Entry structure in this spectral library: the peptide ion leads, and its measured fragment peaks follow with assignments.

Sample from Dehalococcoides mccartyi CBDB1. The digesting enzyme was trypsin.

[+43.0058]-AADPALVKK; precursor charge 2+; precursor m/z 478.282
    120.081(32)
    129.102(86) (y1-H2O)
    130.086(39) (y1-NH3)
    133.162(15)
    136.076(45)
    141.066(33)
    143.082(69)
    147.113(87) (y1)
    158.093(29) (a2)
    159.077(17) (internal AD-CO)
    169.097(32) (internal PA)
    173.129(23)
    175.119(57)
    186.088(115) (b2)
    187.071(28) (internal AD)
    209.140(24)
    210.026(65)
    215.139(74)
    216.099(17)
    218.150(52)
    228.171(17) (internal VK)
    231.114(35)
    233.095(31)
    237.135(19)
    243.134(62)
    244.166(36)
    249.124(104)
    257.198(21) (y2-H2O)
    258.109(245)
    273.119(18) (a3)
    275.208(92) (y2)
    277.118(36)
    282.181(75) (internal PAL)
    284.124(23) (internal ADP)
    290.663(45)
    301.115(90) (b3)
    303.215(23)
    317.494(16)
    319.224(30)
    321.638(17)
    322.192(37)
    328.229(450) (y6 2+)
    330.180(17)
    340.199(38)
    353.256(35)
    358.176(20)
    374.276(67) (y3)
    381.250(80) (internal PALV)
    385.667(16)
    385.743(145) (y7 2+)
    391.172(23)
    398.168(18) (b4)
    402.149(39)
    409.182(29)
    412.255(18) (y8-H2O 2+)
    413.733(34)
    421.262(77) (y8 2+)
    442.231(16)
    447.256(47)
    456.780(240)
    460.240(44)
    461.272(23)
    466.278(43)
    468.246(18)
    469.206(38) (b5)
    469.248(159)
    470.271(22)
    487.361(59) (y4)
    496.278(32)
    509.266(23)
    509.346(57) (internal PALVK)
    527.356(24)
    546.325(31)
    558.397(71) (y5)
    559.786(17)
    563.296(52)
    567.315(39)
    572.247(46)
    580.321(168)
    582.287(37) (b6)
    586.300(18)
    595.310(44)
    637.438(32)
    642.269(17)
    643.377(89)
    644.382(110)
    650.825(24)
    655.451(999) (y6)
    658.295(18)
    679.389(125)
    682.858(15)
    694.358(31)
    752.470(20) (y7-H2O)
    770.479(335) (y7)
    788.343(22)
    803.426(36)
    823.407(38)
    841.516(260) (y8)
    913.436(18)
    918.454(81)
How sure: 85%

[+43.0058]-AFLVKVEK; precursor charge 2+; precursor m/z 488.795
    120.081(39) (Imm-F)
    129.102(91) (y1-H2O)
    130.086(107) (y1-NH3)
    141.066(13)
    147.113(182) (y1)
    158.092(13)
    169.061(29)
    173.457(33)
    175.119(36)
    185.165(28) (internal LV-CO)
    186.088(85)
    191.118(307)
    200.140(13)
    210.025(38)
    213.087(13)
    213.159(18) (internal LV)
    217.097(14)
    218.212(52)
    219.113(167)
    228.171(63) (internal VK)
    229.118(17) (internal VE)
    233.165(117) (internal FL-CO)
    234.124(43) (a2)
    234.150(14)
    235.144(32)
    240.135(32)
    240.171(16)
    245.092(16)
    246.181(17)
    254.150(50)
    256.166(15)
    257.196(16)
    258.145(59) (y2-H2O)
    261.160(167) (internal FL)
    262.119(511) (b2)
    276.155(134) (y2)
    298.176(16)
    304.162(19)
    308.005(19)
    319.201(89)
    325.187(13)
    327.239(20) (internal VKV)
    330.181(27)
    332.197(73)
    339.204(16)
    341.254(26) (internal LVK)
    344.182(132)
    346.211(46)
    347.208(29) (a3)
    357.213(52) (y3-H2O)
    358.176(29)
    358.239(247) (y6 2+)
    360.228(14) (internal FLV)
    375.203(264) (b3)
    375.225(165) (y3)
    385.207(54)
    397.171(29)
    404.254(192)
    412.714(13)
    431.265(46)
    431.739(18)
    431.774(515) (y7 2+)
    440.323(96) (internal LVKV)
    445.230(38)
    451.230(72)
    456.282(40) (internal VKVE)
    467.293(736)
    474.267(62) (b4)
    479.790(14) (precursor-H2O 2+)
    480.282(269) (precursor-NH3 2+)
    485.309(56) (y4-H2O)
    503.320(380) (y4)
    541.373(25)
    564.315(139)
    569.368(60)
    584.377(75) (y5-H2O)
    587.393(51)
    602.388(999) (y5)
    612.373(13)
    621.373(38)
    658.429(26)
    661.339(14)
    679.341(167)
    692.411(44)
    697.459(52) (y6-H2O)
    698.453(14)
    701.434(67) (b6)
    715.473(974) (y6)
    717.439(13)
    765.344(14)
    787.471(31)
    792.427(153)
    805.488(15)
    813.454(21) (b7-NH3)
    830.477(85) (b7)
    848.491(28)
    862.541(395) (y7)
    867.636(14)
    889.441(16)
    906.471(18)
How sure: 85%